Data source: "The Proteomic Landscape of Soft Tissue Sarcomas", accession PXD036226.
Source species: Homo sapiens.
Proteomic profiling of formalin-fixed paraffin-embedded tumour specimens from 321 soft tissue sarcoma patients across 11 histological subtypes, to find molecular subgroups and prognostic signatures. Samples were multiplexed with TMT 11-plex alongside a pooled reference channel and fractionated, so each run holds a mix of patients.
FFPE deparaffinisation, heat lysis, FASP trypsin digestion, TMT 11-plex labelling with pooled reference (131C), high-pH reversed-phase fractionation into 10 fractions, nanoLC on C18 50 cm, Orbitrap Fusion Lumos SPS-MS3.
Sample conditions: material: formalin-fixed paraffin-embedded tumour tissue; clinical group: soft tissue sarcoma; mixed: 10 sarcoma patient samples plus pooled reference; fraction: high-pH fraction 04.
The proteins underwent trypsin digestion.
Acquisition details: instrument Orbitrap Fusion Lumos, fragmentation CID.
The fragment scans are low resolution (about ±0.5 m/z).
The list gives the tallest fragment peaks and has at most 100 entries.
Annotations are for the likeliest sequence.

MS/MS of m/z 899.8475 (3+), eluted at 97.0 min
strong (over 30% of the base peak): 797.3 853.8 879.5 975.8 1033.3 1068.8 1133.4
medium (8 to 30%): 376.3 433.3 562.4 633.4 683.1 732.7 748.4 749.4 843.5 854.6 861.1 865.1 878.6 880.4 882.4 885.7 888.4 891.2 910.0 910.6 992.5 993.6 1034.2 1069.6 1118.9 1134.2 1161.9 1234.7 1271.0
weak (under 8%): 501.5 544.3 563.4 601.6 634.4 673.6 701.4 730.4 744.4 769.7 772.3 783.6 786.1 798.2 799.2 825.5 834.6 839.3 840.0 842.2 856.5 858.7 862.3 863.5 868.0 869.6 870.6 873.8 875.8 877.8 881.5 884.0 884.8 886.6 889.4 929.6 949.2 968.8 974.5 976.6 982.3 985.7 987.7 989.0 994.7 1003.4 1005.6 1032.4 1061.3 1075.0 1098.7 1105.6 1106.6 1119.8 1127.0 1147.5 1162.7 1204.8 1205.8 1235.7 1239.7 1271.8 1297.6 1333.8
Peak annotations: 376.3 [y(1)] | 433.3 [y(2)] | 562.4 [y(3)] | 633.4 [y(4)] | 748.4 [y(5)] | 879.5 [y(6)] | 992.5 [y(7)] | 1105.6 [y(8)] | 1234.7 [y(9)] | 1333.8 [y(10)] | 683.1 [b(8) 2+] | 732.7 [b(9) 2+] | 797.3 [b(10) 2+] | 853.8 [b(11) 2+] | 910.0 [b(12) 2+] | 975.8 [b(13) 2+] | 1033.3 [b(14) 2+] | 1068.8 [b(15) 2+] | 1133.4 [b(16) 2+] | 1161.9 [b(17) 2+] | 730.4 [y(5)-H2O] | 974.5 [y(7)-H2O] | 563.4 [y(3) isotope] | 634.4 [y(4) isotope] | 749.4 [y(5) isotope] | 880.4 [y(6) isotope] | 993.6 [y(7) isotope] | 1235.7 [y(9) isotope]
Potential peptides:
1. (tmt)-EK(tmt)VGEVTYVELLMDAEGK(tmt): 0.99
Modifications: a TMT 6/10/11-plex tag on the N-terminus, a TMT 6/10/11-plex tag on K2 and a TMT 6/10/11-plex tag on K18; Intensity explained: 58%; Cleavages seen: 10 of 17; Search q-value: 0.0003; From protein: Heterogeneous nuclear ribonucleoprotein M (HNRNPM, P52272); Taxon: Homo sapiens; Neutral mass: 2696.521 Da